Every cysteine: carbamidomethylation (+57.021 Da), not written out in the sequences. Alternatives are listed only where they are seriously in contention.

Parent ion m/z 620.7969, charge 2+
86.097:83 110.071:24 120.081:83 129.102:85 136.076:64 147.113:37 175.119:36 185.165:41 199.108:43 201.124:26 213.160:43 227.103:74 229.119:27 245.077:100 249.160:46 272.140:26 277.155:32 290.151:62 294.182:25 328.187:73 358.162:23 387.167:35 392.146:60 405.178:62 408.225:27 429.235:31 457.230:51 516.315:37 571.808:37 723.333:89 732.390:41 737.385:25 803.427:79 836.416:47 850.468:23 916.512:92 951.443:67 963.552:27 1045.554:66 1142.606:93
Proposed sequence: no confident match
Measured neutral mass: 1239.579 Da

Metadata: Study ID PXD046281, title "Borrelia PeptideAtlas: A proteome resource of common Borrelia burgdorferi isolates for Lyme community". The sample comes from Borreliella burgdorferi. Sample conditions: run type: fraction series; strain: B31-5A4; extract: total proteome, high pH reversed-phase fractionation; fraction: fraction 11.